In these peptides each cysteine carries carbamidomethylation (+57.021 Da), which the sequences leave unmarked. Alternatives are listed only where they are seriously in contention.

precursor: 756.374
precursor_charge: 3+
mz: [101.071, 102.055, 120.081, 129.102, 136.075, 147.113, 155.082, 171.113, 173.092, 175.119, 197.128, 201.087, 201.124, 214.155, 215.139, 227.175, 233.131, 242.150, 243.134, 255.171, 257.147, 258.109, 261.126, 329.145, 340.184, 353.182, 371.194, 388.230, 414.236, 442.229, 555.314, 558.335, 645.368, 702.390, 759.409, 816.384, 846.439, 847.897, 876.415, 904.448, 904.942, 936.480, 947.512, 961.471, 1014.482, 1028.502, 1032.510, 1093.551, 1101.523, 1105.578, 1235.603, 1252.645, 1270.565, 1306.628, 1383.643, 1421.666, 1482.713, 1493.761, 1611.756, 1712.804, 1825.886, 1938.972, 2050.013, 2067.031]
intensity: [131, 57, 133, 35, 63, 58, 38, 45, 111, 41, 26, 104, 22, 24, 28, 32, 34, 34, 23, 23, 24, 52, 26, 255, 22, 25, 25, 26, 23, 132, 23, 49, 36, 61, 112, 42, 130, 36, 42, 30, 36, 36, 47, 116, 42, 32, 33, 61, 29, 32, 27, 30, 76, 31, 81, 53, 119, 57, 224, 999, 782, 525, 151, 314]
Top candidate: AEQLITEVLSEADSGGSGLVNR with a sodium ion in place of a proton (+21.982 Da); the site is not settled, probable, 90%
Measured neutral mass: 2266.100 Da
Fragment assignments: immonium Q 101.071, immonium E 102.055, int(GL) 171.113, a_2+ 173.092, y_1+ 175.119, int(IT-H2O) 197.128, b_2+ 201.087, int(LS) 201.124, int(QL-CO) 214.155, int(IT) 215.139, int(LI) 227.175, int(QL) 242.150, int(EQ) 258.109, b_3+ 329.145, int(EQL-H2O) 353.182, int(EQL) 371.194, y_3+ 388.230, a_4+ 414.236, b_4+ 442.229, b_5+ 555.314, y_5+ 558.335, y_6+ 645.368, y_7+ 702.390, y_8+ 759.409, y_9+ 846.439, y_17-H2O++ 847.897, y_18-H2O++ 904.448, y_18-NH3++ 904.942, y_10+ 961.471, y_11+ 1032.510, b_11+ 1235.603, y_13+ 1270.565, y_14+ 1383.643, b_13+ 1421.666, y_15+ 1482.713, y_16+ 1611.756, y_17+ 1712.804, y_18+ 1825.886, y_19+ 1938.972, y_20-NH3+ 2050.013, y_20+ 2067.031

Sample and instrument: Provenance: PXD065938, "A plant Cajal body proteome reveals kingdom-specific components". organism=Nicotiana benthamiana. Protease used: trypsin. Processing: isotope clusters collapsed and converted to charge 1; other peaks left as measured.